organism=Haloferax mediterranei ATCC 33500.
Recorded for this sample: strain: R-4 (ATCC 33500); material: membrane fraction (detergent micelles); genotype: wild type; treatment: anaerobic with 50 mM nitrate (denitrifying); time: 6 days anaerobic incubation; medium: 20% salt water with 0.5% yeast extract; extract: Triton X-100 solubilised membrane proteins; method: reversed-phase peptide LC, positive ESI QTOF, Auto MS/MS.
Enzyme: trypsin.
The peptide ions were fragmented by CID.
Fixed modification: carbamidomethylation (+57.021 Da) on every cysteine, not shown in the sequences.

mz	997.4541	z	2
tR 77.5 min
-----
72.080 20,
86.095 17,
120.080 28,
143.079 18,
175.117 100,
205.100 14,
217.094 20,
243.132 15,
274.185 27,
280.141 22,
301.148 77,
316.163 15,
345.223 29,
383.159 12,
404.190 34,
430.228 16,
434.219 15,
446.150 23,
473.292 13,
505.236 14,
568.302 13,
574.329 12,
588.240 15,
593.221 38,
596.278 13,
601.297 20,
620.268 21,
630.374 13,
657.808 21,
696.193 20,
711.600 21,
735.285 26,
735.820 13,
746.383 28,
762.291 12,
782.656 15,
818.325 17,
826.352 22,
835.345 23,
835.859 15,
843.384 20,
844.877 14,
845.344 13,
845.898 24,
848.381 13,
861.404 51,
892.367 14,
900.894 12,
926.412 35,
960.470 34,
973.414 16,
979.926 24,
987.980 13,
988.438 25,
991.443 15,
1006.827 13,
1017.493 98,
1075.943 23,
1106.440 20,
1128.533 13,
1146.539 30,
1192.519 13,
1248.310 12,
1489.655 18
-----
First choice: [Carbamyl]-VFNTDDLEGVDGDTQAVR, good
Formula: C82H128N24O34 | Intensity explained: 57% | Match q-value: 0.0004 | Source protein: Large ribosomal subunit protein eL32 (rpl32, I3R7P2) | Residues: 181-198
Explained peaks:
- 72.08: immonium V
- 86.10: immonium L/I
- 120.08: immonium F
- 143.08: b1
- 175.12: y1
- 243.13: LE internal
- 274.19: y2
- 301.15: TQA internal
- 345.22: y3
- 404.19: b3
- 446.15: NTDD internal
- 473.29: y4
- 505.24: b4
- 574.33: y5
- 620.27: b5
- 735.29: b6
- 746.38: y7
- 843.38: y8-H2O
- 848.38: b7
- 861.40: y8
- 926.41: y17^2
- 960.47: y9
- 988.44: prec-H2O^2
- 1017.49: y10
- 1128.53: y11-H2O
- 1146.54: y11
- 1489.66: y14